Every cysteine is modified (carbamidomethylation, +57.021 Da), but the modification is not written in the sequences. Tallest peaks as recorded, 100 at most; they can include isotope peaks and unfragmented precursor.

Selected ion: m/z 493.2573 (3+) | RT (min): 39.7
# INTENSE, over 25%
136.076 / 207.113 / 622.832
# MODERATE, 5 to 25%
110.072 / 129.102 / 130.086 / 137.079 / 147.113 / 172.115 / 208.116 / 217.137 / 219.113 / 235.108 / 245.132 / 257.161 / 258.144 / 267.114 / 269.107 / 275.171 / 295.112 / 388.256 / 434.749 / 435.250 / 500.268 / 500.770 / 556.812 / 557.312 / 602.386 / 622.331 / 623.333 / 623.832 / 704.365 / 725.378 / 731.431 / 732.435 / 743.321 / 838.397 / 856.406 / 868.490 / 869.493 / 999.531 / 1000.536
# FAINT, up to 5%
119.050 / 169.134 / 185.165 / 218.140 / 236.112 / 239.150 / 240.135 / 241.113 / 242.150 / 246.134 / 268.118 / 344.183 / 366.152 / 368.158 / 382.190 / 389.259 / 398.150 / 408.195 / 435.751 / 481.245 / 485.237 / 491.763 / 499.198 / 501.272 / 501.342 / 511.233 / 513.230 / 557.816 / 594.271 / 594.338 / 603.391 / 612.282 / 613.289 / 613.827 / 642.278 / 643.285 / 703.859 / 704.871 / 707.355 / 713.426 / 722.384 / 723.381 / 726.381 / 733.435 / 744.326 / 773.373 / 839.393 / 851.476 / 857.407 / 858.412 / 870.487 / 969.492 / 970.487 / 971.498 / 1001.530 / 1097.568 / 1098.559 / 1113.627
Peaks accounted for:
y1 +K 147.11
y2 +Q 275.17
y3 +L 388.26
y4 +I 501.34
y5 +T 602.39
y6 +E 731.43
y7 +H 868.49
y7^2+ 434.75
y8 +M 999.53
y8^2+ 500.27
y9^2+ +L 556.81
y10^2+ +M 622.33
y11^2+ +Y 703.86
b2 +AY 235.11
b3 +M 366.15
y1-18 129.10
y1-17 130.09
y2-18 257.16
y2-17 258.14
y6-18 713.43
a2 207.11
int(ML-28) 217.14
int(MH-28) 241.11
int(LQ) 242.15
int(ML) 245.13
int(YM-28) 267.11
int(MH) 269.11
int(YM) 295.11
int(ETI) 344.18
int(HET) 368.16
int(LMH) 382.19
int(MHE) 398.15
int(YML) 408.20
int(MHET) 499.20
int(LMHE) 511.23
int(MLMH) 513.23
imm(H) 110.07
imm(Y) 136.08
imm(Y) isotope 137.08
a2 isotope 208.12
int(ML-28) isotope 218.14
b2 isotope 236.11
int(ML) isotope 246.13
int(YM-28) isotope 268.12
y3 isotope 389.26
y7^2+ isotope 435.25
y7^2+ 2nd isotope 435.75
y8^2+ isotope 500.77
y8^2+ 2nd isotope 501.27
y9^2+ isotope 557.31
y9^2+ 2nd isotope 557.82
y5 isotope 603.39
y10^2+ isotope 622.83
y10^2+ 2nd isotope 623.33
y10^2+ 3rd isotope 623.83
y6 isotope 732.44
y6 2nd isotope 733.44
y7 isotope 869.49
y8 isotope 1000.54
Candidates, best first:
1. AYMLMHETILQK	0.99
PTMs: none
Chemical formula: C66H108N16O18S2
Protein: Probable E3 ubiquitin-protein ligase HERC6 (HERC6, Q8IVU3)
Residues: 651-662
Protein's organism: Homo sapiens
Neutral mass: 1476.750 Da

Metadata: Sample: Homo sapiens. Proteins were digested with trypsin. Precursors were fragmented using HCD.